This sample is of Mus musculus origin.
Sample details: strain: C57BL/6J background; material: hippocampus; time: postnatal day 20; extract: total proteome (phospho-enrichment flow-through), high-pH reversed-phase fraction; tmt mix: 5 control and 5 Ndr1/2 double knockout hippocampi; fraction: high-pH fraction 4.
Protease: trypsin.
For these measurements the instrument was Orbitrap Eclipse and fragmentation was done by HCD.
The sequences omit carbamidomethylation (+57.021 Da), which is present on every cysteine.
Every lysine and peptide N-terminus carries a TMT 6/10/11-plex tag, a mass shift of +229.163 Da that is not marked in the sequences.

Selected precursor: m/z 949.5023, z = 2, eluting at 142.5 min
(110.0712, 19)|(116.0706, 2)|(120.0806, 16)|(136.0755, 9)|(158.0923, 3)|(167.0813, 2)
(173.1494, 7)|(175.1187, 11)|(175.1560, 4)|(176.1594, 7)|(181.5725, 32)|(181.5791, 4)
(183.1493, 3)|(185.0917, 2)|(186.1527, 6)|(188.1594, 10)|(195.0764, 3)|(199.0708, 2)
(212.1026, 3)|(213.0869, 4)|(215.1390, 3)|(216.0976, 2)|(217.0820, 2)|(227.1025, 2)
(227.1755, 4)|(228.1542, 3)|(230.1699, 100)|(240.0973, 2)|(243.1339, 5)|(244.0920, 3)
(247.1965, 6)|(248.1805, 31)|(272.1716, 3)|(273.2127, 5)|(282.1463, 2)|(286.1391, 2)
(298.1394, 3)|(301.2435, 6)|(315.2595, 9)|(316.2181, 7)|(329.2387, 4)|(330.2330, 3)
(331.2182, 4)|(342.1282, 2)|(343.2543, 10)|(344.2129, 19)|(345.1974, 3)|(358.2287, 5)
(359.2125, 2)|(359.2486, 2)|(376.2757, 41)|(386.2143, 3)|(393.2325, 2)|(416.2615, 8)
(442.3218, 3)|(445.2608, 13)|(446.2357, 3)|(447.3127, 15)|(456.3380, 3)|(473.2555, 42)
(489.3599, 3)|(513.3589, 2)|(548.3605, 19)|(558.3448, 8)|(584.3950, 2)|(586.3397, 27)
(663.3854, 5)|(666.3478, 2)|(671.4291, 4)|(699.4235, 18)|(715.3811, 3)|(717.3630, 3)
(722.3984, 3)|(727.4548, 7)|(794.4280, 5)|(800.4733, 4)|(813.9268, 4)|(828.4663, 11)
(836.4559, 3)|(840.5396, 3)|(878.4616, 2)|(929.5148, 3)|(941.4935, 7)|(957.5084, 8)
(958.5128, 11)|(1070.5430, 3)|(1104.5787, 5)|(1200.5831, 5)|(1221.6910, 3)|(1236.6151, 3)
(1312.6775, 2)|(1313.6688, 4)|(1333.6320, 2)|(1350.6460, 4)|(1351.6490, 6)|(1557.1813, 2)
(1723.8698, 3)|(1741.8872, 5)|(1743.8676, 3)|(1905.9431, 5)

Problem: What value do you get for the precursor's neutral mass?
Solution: It is 1896.990 Da, since (m/z − 1.00728) × 2 gives that value.

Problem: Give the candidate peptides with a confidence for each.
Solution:
1. NELLEEFMDTAK	0.99

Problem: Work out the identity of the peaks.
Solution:
120.0806 → imm. F
230.1699 → cleaved tag
316.2181 → a1+
344.2129 → b1+
359.2486 → y1-NH3+
376.2757 → y1+
445.2608 → a2+
447.3127 → y2+
473.2555 → b2+
548.3605 → y3+
558.3448 → a3+
586.3397 → b3+
663.3854 → y4+
671.4291 → a4+
699.4235 → b4+
794.4280 → y5+
800.4733 → a5+
828.4663 → b5+
929.5148 → a6+
941.4935 → y6+
957.5084 → b6+
1070.5430 → y7+
1104.5787 → b7+
1350.6460 → b9+
1351.6490 → b9+ iso1

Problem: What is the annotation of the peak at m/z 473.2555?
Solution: Ion b2+ is the peak at m/z 473.2555: the first 2 residues (NE), charge 1+.

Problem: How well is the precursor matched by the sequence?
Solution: Calc. m/z 949.5027, error -0.4 ppm.